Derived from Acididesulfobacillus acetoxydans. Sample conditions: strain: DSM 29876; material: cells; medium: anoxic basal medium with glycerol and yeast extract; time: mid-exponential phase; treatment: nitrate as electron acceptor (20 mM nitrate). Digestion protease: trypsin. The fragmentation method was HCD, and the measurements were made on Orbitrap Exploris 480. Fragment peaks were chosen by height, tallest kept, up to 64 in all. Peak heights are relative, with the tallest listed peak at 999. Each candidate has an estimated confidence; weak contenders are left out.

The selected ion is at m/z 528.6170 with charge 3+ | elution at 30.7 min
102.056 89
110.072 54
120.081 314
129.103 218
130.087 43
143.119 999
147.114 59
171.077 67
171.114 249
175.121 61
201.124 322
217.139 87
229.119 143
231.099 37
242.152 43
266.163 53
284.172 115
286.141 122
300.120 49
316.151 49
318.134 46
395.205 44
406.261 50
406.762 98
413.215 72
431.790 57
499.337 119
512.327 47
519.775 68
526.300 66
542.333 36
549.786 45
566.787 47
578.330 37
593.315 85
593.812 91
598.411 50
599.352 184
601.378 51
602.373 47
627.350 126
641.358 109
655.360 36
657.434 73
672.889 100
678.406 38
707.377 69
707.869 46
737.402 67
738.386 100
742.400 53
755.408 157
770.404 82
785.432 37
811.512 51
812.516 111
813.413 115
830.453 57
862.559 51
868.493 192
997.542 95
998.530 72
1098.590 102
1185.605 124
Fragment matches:
143.119,a2
201.124,internal LS
171.114,b2
129.103,y1-18
868.493,y7
755.408,y6
229.119,internal ID
627.350,y5
1185.605,y10
286.141,b3
284.172,y2
1098.590,y9
738.386,y6-17
997.542,y8
593.812,y10^2+ iso1
102.056,imm(E)
593.315,y10^2+
413.215,y3
707.377,y12^2+
737.402,y6-18
526.300,y4
147.114,y1
110.072,imm(H)
266.163,y2-18
300.120,internal STE-18
316.151,internal DLS
318.134,internal STE
549.786,y9^2+
395.205,y3-18
130.087,y1-17
242.152,internal IQ
231.099,internal TE
Putative peptide: GIDLSTEIQTLEHK
Certainty: firm, 99%
Modified residues: none
Chemical formula: C68H114N18O25
Calculated mass: 1582.8203 Da
Precursor mass error: +5.6 ppm
Intensity explained: 63%
Backbone bonds with an ion: 12 of 13
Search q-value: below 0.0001
Protein: Acetyl-coenzyme A carboxylase carboxyl transferase subunit alpha (accA, A0A8S0W915)
Species: Acididesulfobacillus acetoxydans
Neutral mass: 1582.829 Da
Order taken from the database: G1-I2